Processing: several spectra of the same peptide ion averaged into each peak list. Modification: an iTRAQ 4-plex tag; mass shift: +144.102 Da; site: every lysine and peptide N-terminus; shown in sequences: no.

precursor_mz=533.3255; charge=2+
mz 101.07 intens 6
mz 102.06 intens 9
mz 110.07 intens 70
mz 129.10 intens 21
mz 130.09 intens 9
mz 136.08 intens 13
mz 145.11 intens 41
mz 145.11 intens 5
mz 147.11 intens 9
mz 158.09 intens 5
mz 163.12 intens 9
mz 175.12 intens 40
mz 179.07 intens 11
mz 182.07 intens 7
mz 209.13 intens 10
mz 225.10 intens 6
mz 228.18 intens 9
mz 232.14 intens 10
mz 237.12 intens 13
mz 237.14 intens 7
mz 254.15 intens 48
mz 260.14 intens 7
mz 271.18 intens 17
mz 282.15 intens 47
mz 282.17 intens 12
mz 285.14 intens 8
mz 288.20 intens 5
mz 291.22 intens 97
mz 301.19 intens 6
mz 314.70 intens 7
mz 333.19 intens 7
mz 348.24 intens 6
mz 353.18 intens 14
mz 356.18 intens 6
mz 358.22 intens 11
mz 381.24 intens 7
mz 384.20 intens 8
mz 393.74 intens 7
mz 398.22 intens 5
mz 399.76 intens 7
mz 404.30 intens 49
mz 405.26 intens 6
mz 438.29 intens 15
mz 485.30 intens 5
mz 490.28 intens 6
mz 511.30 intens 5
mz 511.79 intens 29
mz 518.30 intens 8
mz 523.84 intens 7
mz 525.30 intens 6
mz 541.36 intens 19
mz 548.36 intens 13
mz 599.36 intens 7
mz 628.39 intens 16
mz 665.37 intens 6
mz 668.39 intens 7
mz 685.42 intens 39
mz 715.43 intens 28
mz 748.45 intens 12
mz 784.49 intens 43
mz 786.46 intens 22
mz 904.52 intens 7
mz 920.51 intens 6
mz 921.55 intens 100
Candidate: HVHFIIR - confident
PTMs: only the fixed ones
Chemical formula: C48[13C]3H80N15[15N]O9
Bond coverage: 6 of 6
Peak identities: 110.07: imm H; 145.11: tag ion; 158.09: y(1)-17; 175.12: y(1); 282.17: b(1); 288.20: y(2); 333.19: b(4)^2; 381.24: b(2); 384.20: internal VHF; 398.22: internal HFI; 511.30: internal HFII; 518.30: b(3); 548.36: y(4); 665.37: b(4); 668.39: y(5)-17; 685.42: y(5); 784.49: y(6)

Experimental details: Sample: Plasmodium falciparum. Ion dissociation was performed by HCD.